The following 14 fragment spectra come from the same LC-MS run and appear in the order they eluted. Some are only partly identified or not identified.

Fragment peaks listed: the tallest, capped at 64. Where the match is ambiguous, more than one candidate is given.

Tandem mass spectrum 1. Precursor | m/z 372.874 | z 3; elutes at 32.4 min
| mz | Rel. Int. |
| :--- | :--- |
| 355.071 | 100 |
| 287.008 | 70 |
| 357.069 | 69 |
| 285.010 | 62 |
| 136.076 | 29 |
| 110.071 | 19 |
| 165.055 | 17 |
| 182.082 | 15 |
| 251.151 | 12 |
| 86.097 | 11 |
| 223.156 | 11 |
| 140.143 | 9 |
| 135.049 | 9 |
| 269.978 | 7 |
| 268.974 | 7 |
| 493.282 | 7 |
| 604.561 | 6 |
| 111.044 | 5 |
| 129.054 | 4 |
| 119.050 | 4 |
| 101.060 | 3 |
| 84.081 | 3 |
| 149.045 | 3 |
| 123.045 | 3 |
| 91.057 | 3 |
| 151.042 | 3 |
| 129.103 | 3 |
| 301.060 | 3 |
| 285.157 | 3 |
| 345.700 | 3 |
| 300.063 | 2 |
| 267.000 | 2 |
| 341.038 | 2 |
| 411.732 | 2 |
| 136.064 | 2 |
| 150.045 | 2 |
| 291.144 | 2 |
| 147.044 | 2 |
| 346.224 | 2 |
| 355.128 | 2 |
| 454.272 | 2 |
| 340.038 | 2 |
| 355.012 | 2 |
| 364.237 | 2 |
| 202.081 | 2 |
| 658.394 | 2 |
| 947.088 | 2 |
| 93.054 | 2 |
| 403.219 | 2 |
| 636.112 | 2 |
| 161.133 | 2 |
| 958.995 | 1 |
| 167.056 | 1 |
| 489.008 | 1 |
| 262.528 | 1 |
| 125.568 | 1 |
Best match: HLLEKSNIY - 98%
Species: Homo sapiens
Assigned peaks: y1 (182.082); b2 (251.151); b3 (364.237); b4 (493.282); b7^2+ (411.732); b3-H2O (346.224); b6-H2O^2+ (345.700); b7-NH3^2+ (403.219); a2 (223.156); imm K-NH3 (84.081); imm L/I (86.097); imm H (110.071); imm Y (136.076)

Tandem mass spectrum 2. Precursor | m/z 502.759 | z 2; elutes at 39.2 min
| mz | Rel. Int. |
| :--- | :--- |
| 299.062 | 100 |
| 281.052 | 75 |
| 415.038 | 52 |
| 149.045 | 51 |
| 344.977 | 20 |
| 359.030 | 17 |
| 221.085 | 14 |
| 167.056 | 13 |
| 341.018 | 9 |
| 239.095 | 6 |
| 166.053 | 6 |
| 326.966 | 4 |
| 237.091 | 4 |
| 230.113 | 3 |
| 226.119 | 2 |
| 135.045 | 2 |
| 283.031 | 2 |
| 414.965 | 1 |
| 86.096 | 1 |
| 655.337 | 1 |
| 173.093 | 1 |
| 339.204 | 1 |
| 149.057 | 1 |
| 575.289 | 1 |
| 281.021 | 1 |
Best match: TQVTPQIAM(ox) - 90%
Species: Homo sapiens
Assigned peaks: y1 (166.053); y2 (237.091); y5 (575.289); b2 (230.113); b6 (655.337); y2-CH4SO (173.093); imm L/I (86.096)

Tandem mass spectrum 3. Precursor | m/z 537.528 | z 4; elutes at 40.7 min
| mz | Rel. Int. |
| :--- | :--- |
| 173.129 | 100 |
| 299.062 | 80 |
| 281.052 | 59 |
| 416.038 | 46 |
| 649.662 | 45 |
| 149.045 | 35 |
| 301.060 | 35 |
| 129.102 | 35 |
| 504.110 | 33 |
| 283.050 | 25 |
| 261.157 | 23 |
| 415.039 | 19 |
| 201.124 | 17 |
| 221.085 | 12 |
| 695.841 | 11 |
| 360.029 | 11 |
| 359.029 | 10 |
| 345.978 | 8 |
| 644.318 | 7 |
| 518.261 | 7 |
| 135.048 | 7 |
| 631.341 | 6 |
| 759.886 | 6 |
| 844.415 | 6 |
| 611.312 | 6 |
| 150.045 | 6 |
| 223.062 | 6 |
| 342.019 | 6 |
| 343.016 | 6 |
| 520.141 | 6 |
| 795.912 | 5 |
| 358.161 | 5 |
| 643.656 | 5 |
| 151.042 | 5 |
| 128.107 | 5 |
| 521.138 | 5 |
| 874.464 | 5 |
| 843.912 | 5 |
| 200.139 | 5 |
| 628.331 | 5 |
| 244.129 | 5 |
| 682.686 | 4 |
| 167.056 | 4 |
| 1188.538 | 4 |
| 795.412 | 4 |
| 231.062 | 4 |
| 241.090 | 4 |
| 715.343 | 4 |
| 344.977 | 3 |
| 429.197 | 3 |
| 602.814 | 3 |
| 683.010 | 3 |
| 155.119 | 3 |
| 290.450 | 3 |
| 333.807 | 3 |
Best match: no confident match

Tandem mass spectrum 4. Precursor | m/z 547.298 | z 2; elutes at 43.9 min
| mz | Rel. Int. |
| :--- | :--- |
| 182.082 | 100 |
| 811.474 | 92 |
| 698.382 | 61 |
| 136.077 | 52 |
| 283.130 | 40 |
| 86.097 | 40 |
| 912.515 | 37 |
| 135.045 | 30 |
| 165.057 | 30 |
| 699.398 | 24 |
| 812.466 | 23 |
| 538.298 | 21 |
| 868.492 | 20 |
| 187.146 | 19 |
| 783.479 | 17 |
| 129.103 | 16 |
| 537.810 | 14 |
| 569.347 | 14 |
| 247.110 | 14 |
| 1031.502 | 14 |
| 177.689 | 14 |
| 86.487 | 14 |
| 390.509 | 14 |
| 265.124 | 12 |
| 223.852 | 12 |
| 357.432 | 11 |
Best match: ILRGEELTY - 85%
Species: Homo sapiens
Assigned peaks: y1 (182.082); y2 (283.130); b5 (569.347); b6 (698.382); b7 (811.474); b8 (912.515); y2-H2O (265.124); a7 (783.479); precursor-H2O^2+ (538.298); imm L/I (86.097); imm Y (136.077)

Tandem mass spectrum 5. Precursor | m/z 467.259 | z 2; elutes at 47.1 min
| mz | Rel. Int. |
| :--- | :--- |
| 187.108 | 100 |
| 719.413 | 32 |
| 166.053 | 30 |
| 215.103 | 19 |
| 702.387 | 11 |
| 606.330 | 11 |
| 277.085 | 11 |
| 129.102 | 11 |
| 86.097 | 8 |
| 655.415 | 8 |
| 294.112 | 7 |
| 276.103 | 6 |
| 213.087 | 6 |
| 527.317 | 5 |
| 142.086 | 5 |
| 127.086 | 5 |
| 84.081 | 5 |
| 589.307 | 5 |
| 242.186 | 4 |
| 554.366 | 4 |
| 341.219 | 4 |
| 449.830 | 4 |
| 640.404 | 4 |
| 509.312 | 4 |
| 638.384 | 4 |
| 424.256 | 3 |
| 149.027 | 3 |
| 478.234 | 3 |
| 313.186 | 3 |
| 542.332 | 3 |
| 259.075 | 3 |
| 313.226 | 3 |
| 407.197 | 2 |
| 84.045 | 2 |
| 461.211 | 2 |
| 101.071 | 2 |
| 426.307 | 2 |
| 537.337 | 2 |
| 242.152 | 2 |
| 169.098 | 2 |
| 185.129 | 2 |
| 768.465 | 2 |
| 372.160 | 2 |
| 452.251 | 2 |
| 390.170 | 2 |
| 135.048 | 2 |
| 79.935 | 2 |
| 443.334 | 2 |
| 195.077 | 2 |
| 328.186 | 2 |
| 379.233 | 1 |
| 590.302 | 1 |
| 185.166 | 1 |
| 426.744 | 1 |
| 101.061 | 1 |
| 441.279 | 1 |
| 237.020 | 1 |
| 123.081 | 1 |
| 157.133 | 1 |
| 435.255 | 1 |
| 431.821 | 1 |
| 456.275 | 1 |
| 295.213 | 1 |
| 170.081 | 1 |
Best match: DVLKALQM(ox) - 95%
Species: Homo sapiens
Assigned peaks: y1 (166.053); y2 (294.112); y3 (407.197); y4 (478.234); y5 (606.330); y6 (719.413); b2 (215.103); b3 (328.186); b5 (527.317); b6 (640.404); b7 (768.465); y2-H2O (276.103); y2-NH3 (277.085); y3-NH3 (390.170); y4-NH3 (461.211); y5-CH4SO (542.332); y5-NH3 (589.307); y6-CH4SO (655.415); y6-NH3 (702.387); b5-H2O (509.312); a2 (187.108); AL-CO internal (157.133); AL internal (185.129); LQ internal (242.152); LK internal (242.186); ALQ internal (313.186); LKA internal (313.226); LKAL internal (426.307); imm Q-NH3 (84.045); imm K-NH3 (84.081); imm L/I (86.097); imm Q (101.071)

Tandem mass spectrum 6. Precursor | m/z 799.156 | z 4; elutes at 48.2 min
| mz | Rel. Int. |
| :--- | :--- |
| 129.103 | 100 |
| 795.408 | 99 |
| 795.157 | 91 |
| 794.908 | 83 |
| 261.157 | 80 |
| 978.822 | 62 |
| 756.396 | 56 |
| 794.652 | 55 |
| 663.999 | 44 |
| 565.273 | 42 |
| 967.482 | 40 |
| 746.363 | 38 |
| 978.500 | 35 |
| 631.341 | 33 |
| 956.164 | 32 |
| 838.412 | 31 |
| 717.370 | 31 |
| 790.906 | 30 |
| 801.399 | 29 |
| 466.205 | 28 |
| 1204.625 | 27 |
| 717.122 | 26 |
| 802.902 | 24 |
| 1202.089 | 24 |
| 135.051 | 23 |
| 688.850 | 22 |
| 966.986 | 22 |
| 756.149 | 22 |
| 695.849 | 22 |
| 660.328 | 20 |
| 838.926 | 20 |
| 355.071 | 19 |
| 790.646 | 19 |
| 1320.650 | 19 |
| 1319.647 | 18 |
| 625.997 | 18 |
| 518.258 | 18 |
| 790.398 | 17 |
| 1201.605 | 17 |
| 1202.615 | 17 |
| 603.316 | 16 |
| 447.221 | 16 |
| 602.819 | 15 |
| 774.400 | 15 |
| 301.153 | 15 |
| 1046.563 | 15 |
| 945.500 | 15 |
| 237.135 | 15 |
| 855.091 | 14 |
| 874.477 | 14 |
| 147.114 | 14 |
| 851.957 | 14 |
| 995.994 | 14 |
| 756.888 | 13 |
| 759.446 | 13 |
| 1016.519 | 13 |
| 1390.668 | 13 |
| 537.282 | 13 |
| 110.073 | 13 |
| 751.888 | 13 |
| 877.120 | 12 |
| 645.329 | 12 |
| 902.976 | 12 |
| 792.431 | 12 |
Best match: no confident match

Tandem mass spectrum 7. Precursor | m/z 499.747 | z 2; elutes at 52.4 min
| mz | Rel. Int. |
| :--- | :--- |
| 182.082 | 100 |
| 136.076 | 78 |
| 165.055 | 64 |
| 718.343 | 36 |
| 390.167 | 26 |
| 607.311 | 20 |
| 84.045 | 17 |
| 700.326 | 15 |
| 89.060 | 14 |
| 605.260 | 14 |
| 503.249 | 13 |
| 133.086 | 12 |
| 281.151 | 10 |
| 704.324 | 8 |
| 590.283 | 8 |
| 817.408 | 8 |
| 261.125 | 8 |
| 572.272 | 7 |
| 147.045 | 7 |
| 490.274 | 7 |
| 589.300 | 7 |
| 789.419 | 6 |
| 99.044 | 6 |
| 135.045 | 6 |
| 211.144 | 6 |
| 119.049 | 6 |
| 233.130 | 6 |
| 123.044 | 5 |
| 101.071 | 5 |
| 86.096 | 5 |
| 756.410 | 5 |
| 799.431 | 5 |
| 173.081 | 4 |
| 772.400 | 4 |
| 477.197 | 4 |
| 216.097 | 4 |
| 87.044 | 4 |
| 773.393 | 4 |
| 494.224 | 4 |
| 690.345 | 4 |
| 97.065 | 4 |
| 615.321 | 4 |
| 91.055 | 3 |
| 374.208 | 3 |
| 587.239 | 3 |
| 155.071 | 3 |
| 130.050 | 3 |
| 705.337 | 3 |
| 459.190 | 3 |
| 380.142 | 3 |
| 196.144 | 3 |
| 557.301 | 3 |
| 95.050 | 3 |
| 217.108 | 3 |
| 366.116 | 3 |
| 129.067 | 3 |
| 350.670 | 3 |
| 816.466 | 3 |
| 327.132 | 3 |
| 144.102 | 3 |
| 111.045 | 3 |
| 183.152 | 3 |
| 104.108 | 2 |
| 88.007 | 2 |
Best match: LPYESQVY - 95%
Species: Homo sapiens
Assigned peaks: y1 (182.082); y2 (281.151); b2 (211.144); b3 (374.208); b4 (503.249); b5 (590.283); b6 (718.343); b7 (817.408); b5-H2O (572.272); b6-H2O (700.326); a2 (183.152); a6 (690.345); a7 (789.419); SQ internal (216.097); PY-CO internal (233.130); PY internal (261.125); PYE internal (390.167); PYES internal (477.197); PYESQ internal (605.260); PYESQV internal (704.324); imm E-H2O (84.045); imm L/I (86.096); imm Q (101.071); imm Y (136.076)

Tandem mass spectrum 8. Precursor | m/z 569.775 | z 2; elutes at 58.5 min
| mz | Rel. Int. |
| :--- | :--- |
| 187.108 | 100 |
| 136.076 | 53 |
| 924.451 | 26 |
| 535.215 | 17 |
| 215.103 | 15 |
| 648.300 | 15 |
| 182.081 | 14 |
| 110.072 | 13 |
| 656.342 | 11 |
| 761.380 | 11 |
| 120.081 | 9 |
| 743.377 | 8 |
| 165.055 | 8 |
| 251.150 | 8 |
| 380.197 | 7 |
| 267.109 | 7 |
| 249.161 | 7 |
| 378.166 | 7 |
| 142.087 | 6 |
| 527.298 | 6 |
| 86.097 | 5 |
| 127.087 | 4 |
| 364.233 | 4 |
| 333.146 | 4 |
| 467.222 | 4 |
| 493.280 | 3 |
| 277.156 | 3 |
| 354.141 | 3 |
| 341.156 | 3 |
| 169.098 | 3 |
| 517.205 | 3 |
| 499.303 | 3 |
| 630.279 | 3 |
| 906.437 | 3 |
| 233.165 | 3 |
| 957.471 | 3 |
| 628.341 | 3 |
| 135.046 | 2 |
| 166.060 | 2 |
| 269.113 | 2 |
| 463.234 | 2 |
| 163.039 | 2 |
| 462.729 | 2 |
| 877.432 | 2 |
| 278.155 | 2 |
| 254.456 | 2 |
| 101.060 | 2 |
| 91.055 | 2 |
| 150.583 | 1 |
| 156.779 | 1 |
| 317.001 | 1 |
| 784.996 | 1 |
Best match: DVYLLHESY - 99%
Species: Homo sapiens
Assigned peaks: y1 (182.081); y2 (269.113); y4 (535.215); y5 (648.300); y6 (761.380); y7 (924.451); y7^2+ (462.729); b2 (215.103); b3 (378.166); b8 (957.471); y4-H2O (517.205); y6-H2O (743.377); y7-H2O (906.437); a2 (187.108); YL-CO internal (249.161); LH internal (251.150); HE internal (267.109); YL internal (277.156); HES internal (354.141); LLH internal (364.233); LHES internal (467.222); LLHE internal (493.280); YLLH internal (527.298); imm L/I (86.097); imm H (110.072); imm Y (136.076); y7^2+ iso1 (463.234)

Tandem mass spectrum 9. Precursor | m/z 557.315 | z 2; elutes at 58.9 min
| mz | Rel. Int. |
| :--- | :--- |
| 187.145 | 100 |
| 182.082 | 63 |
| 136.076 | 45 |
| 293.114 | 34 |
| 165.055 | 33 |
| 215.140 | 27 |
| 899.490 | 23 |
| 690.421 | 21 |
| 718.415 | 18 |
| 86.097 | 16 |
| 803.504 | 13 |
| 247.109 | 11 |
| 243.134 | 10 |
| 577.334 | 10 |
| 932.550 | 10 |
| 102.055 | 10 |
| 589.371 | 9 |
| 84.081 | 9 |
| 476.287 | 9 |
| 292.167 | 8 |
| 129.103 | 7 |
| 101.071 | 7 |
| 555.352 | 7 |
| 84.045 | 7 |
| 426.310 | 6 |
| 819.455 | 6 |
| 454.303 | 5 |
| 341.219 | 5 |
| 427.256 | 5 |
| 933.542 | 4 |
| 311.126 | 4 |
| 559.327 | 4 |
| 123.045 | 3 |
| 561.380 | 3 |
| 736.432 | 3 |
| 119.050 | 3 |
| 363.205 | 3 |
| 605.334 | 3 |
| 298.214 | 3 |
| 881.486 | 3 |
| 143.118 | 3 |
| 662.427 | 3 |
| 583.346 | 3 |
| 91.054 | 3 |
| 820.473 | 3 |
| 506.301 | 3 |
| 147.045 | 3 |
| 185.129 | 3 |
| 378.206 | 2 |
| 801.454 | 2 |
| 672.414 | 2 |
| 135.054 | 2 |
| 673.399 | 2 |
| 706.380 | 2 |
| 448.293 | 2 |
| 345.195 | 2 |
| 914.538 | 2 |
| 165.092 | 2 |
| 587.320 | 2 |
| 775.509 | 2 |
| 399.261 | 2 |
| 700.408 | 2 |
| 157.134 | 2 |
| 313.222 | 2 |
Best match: TLYKAILEY - 99%
Species: Homo sapiens
Assigned peaks: y1 (182.082); y2 (311.126); y6 (736.432); y7 (899.490); b2 (215.140); b3 (378.206); b4 (506.301); b5 (577.334); b6 (690.421); b7 (803.504); b8 (932.550); y2-H2O (293.114); y6-H2O (718.415); y7-H2O (881.486); b5-H2O (559.327); b6-H2O (672.414); b6-NH3 (673.399); b8-H2O (914.538); a2 (187.145); a6 (662.427); a7 (775.509); AI-CO internal (157.134); AI internal (185.129); LE internal (243.134); YK internal (292.167); AIL internal (298.214); KAI internal (313.222); YKA internal (363.205); KAIL internal (426.310); AILE internal (427.256); LYKA internal (476.287); imm E-H2O (84.045); imm K-NH3 (84.081); imm L/I (86.097); imm E (102.055); imm Y (136.076)

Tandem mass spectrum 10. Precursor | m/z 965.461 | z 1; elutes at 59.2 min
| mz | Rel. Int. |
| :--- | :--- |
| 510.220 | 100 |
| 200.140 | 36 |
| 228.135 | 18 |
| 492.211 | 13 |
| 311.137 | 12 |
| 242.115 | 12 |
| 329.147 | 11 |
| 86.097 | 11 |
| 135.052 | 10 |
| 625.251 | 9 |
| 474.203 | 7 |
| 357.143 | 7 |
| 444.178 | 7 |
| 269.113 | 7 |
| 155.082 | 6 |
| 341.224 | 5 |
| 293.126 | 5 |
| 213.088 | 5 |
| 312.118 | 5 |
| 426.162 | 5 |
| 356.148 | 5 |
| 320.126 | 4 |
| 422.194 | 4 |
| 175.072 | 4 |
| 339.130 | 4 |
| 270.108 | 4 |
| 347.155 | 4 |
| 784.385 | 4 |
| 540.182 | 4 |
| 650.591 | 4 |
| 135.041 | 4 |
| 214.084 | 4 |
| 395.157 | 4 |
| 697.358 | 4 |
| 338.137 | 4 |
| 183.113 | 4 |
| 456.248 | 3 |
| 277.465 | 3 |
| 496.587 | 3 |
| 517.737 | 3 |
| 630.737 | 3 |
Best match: NLLDPGSSY - 99%
Species: Homo sapiens
Assigned peaks: y2 (269.113); y3 (356.148); y5 (510.220); y6 (625.251); b2 (228.135); b3 (341.224); b4 (456.248); b7 (697.358); b8 (784.385); y3-H2O (338.137); y4-H2O (395.157); y5-H2O (492.211); a2 (200.140); PG internal (155.082); SS internal (175.072); DP internal (213.088); PGS internal (242.115); DPG internal (270.108); PGSS internal (329.147); DPGS internal (357.143); imm L/I (86.097)

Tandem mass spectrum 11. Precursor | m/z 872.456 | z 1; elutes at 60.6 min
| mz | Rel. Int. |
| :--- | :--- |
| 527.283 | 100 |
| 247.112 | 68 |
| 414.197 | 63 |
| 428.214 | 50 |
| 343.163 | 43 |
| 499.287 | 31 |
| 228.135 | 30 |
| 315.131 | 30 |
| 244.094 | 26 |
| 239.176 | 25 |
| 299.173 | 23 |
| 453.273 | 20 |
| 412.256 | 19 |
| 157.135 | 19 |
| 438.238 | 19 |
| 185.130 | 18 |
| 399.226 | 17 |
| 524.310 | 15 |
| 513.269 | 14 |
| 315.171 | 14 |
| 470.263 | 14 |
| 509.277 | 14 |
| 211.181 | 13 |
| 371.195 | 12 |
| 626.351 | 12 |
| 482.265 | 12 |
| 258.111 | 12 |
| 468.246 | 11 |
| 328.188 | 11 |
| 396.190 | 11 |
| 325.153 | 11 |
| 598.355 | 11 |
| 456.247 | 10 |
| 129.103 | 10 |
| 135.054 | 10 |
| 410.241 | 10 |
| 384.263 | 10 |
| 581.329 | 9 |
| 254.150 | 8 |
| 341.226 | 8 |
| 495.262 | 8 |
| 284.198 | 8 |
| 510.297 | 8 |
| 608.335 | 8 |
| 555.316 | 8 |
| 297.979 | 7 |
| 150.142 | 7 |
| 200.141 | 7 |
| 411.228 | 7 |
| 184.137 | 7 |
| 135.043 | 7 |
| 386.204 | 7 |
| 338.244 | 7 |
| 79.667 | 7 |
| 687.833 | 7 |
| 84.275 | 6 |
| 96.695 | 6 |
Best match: ALVDAGVPM - 99%
Species: Homo sapiens
Assigned peaks: y2 (247.112); b2 (185.130); b3 (284.198); b4 (399.226); b5 (470.263); b6 (527.283); b7 (626.351); b6-H2O (509.277); b7-H2O (608.335); a2 (157.135); a6 (499.287); a7 (598.355); AGV internal (228.135); DAG internal (244.094); GVP internal (254.150); LVD internal (328.188); VDAG internal (343.163)

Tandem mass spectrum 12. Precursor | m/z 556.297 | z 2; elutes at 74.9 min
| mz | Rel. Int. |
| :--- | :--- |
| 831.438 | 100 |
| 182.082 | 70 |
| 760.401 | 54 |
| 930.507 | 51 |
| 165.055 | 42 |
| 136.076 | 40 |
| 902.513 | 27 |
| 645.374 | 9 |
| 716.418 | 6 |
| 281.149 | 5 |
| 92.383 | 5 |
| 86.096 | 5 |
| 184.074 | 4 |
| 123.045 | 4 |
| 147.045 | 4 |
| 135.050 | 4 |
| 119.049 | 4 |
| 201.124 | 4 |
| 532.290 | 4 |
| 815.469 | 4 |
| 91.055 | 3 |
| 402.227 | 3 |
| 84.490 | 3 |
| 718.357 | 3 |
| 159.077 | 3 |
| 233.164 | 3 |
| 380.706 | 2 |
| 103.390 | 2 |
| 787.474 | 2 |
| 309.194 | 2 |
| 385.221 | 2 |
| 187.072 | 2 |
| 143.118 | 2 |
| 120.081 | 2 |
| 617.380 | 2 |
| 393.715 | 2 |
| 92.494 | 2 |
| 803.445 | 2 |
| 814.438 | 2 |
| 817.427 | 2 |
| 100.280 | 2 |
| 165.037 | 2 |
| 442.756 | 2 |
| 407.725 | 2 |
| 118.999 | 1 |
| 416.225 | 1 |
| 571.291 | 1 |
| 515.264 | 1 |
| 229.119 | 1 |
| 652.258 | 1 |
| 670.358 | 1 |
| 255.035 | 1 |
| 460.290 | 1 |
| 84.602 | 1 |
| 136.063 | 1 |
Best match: DLRFIDAVY - 99%
Species: Homo sapiens
Assigned peaks: y1 (182.082); y2 (281.149); b2 (229.119); b3 (385.221); b4 (532.290); b5 (645.374); b6 (760.401); b6^2+ (380.706); b7 (831.438); b7^2+ (416.225); b8 (930.507); b4-NH3 (515.264); a2 (201.124); a5 (617.380); a7 (803.445); a8 (902.513); DA-CO internal (159.077); DA internal (187.072); imm L/I (86.096); imm F (120.081); imm Y (136.076)

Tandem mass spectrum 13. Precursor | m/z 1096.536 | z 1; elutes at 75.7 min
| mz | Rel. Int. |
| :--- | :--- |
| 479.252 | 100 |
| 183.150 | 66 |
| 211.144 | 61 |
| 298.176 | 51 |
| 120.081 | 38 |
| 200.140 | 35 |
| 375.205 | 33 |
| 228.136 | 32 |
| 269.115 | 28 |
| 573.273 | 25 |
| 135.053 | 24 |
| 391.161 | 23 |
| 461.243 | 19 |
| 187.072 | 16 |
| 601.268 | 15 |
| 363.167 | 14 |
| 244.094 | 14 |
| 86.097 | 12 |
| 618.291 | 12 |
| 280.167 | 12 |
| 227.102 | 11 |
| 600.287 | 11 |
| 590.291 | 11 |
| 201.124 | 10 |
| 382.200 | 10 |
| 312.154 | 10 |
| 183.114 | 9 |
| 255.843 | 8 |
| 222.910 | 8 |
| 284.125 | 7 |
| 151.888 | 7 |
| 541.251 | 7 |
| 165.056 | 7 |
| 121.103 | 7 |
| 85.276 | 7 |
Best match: NLFGGEPLSY - 99%
Species: Homo sapiens
Assigned peaks: y2 (269.115); y3 (382.200); y4 (479.252); b2 (228.136); b3 (375.205); b6 (618.291); y4-H2O (461.243); y5-H2O (590.291); b6-H2O (600.287); b6-NH3 (601.268); a2 (200.140); LS-H2O internal (183.114); PL-CO internal (183.150); GE internal (187.072); LS internal (201.124); PL internal (211.144); EP internal (227.102); GGE internal (244.094); PLS-H2O internal (280.167); GEP internal (284.125); PLS internal (298.176); FGGE internal (391.161); imm L/I (86.097); imm F (120.081)

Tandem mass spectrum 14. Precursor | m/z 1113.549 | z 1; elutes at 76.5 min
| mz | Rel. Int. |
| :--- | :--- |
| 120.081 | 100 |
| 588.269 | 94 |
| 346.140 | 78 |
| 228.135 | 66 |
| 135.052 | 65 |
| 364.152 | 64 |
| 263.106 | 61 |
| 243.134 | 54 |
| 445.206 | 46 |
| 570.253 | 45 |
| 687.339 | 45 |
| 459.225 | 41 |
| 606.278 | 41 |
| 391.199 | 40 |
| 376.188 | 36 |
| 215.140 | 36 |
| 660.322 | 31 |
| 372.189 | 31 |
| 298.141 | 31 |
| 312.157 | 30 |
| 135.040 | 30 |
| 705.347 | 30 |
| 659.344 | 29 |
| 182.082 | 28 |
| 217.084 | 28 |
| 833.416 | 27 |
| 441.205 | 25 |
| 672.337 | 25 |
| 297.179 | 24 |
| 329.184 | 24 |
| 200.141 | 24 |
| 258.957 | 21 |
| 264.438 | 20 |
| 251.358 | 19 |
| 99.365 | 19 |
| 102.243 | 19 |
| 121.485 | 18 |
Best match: ELFDTVQVY - 98%
Species: Homo sapiens
Assigned peaks: y1 (182.082); b2 (243.134); b5 (606.278); b6 (705.347); y3-H2O (391.199); b5-H2O (588.269); b6-H2O (687.339); a2 (215.140); TVQ internal (329.184); FDT-H2O internal (346.140); FDT internal (364.152); LFD internal (376.188); imm F (120.081)

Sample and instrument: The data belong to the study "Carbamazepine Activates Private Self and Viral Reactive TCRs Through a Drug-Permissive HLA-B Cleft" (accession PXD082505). This sample is of Homo sapiens origin. Sample conditions: strain: 721.221 B-lymphoblastoid cell line (monoallelic HLA); material: cells; genotype: HLA-B*15:02; treatment: no drug; extract: HLA class I-bound peptides (W6/32 immunoprecipitation, acid elution). No digest: the peptides were measured without adding a protease. The mass spectrometer used was Orbitrap Fusion, with HCD as the fragmentation method.